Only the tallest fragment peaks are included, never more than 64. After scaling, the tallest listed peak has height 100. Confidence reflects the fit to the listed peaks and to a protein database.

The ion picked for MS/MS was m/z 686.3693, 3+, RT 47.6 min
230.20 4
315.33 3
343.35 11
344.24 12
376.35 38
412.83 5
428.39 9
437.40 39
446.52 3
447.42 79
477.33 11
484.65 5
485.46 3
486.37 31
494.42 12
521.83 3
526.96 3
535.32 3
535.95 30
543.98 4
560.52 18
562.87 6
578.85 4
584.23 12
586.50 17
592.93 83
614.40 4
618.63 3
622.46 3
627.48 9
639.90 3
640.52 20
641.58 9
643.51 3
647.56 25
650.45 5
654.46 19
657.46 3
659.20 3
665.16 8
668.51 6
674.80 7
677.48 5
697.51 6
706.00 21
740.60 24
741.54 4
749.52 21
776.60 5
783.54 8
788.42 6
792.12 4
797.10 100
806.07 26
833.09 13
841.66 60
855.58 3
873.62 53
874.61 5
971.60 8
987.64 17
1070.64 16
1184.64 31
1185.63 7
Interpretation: (tmt)-HSSEATEVNPESLAK(tmt) (0.99)
Chemical formula: C82[13C]8H147N21[15N]2O31 | Precursor error: +0.9 ppm | Matched intensity: 76% | Backbone bonds with an ion: 9 of 14 | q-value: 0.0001 | From protein: Zinc finger ZZ-type and EF-hand domain-containing protein 1 (ZZEF1, O43149) | Residues: 1404-1418 | Species: Homo sapiens | Measured neutral mass: 2056.086 Da
What each peak is:
y1	376.35
y2	447.42
y3	560.52
y4	647.56
y5	776.60
y6	873.62
y6^2	437.40
y7	987.64
y7^2	494.42
y8^2	543.98
y10^2	659.20
b7	971.60
b7^2	486.37
b8	1070.64
b8^2	535.95
b9	1184.64
b9^2	592.93
b11^2	706.00
b12^2	749.52
b13^2	806.07
b14^2	841.66
y6-H2O	855.58
b7-H2O^2	477.33
b8-H2O^2	526.96
b12-H2O^2	740.60
b13-H2O^2	797.10
y6 13C	874.61
b9 13C	1185.63

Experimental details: Taxon: Homo sapiens. Recorded for this sample: run type: fraction series; strain: Jurkat; material: cells; health: T-cell acute lymphoblastic leukemia cell line; time: 4 hours; tmt channels: vehicle (DMSO) x3, ALV1 1 µM, ALV2 1 µM; fraction: 12. Protein digestion was performed with trypsin. Fragment spectra were generated by CID and measured on Orbitrap Fusion Lumos. Expect fragment mass errors of up to 0.5 m/z.